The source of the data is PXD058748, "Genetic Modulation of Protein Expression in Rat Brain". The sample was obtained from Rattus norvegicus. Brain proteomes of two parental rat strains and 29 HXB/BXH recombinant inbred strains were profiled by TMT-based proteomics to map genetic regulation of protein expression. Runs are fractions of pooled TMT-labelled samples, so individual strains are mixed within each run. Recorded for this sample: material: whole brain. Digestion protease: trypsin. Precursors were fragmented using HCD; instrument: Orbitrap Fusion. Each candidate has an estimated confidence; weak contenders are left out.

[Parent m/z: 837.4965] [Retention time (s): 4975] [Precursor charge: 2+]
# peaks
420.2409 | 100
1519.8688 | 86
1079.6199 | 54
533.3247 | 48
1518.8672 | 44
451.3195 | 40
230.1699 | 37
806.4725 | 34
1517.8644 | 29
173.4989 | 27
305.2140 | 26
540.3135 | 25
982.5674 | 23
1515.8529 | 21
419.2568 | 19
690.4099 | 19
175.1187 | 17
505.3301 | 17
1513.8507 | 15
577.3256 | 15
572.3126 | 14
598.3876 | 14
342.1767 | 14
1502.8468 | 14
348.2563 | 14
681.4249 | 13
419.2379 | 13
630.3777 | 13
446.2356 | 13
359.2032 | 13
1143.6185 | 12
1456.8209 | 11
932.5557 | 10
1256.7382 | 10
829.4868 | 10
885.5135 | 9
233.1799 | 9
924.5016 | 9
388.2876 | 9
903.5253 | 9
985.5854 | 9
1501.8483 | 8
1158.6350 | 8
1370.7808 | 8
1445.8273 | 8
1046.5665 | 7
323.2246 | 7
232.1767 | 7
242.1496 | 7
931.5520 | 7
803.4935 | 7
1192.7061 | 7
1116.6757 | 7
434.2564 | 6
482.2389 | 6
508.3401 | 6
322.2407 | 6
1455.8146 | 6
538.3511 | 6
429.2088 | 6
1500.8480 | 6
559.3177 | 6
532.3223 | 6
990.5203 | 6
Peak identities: 175.12 [y1]; 359.20 [y3]; 446.24 [y4]; 559.32 [y5]; 419.26 [b1]; 577.33 [b3]; 690.41 [b4]; 803.49 [b5]; 931.55 [b6]; 342.18 [y3-NH3]; 429.21 [y4-NH3]; 305.21 [intact tag]
Best candidate: (+304.21)-NGTILQLAISPSR
Match probability: 90%
Mods: a TMTpro tag on the N-terminus | Molecular formula: C67[13C]7H129N19[15N]2O22 | Calculated mass: 1672.9797 Da | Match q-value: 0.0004 | From protein: Engulfment and cell motility 2 (Elmo2, A0A8I6G6K9) | Position in protein: 85-97 | Organism: Rattus norvegicus | Observed mass: 1672.978 Da | Order taken from the database: G2-T3, L7-A8, P11-S12